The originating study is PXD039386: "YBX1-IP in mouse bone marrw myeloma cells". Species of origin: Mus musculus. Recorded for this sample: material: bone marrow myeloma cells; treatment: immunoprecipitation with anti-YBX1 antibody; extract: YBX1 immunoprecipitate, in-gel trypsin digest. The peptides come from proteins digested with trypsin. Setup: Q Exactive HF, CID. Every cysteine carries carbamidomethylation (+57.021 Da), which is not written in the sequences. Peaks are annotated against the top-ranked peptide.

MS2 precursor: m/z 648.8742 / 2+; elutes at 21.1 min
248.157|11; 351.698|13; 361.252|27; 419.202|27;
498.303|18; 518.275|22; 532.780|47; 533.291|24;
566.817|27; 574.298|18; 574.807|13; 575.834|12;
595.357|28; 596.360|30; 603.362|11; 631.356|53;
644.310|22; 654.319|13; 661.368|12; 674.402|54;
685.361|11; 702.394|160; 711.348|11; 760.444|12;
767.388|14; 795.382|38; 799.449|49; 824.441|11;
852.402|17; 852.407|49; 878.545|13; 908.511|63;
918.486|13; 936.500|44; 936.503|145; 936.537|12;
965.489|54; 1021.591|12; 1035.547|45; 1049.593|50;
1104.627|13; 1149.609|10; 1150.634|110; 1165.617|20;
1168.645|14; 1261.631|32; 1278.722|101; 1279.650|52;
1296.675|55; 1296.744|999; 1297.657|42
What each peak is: {"248.157": "y2 +TK", "498.303": "y4 +HL", "595.357": "y5 +P", "878.545": "y8 +VLA", "419.202": "b3 +RFD", "518.275": "b4 +V", "631.356": "b5 +L", "702.394": "b6 +A", "351.698": "b6^2", "799.449": "b7 +P", "936.503": "b8 +H", "1049.593": "b9 +L", "1150.634": "b10 +T", "685.361": "b6-17", "918.486": "b8-18", "566.817": "b10-18^2", "603.362": "a5", "674.402": "a6", "908.511": "a8", "1021.591": "a9", "1296.744": "precursor"}
Possible peptides:
1. RFDVLAPHLTK (very high, 99%)
Modifications: none; Share of listed intensity explained: 69%; Species: Mus musculus; Precursor neutral mass: 1295.734 Da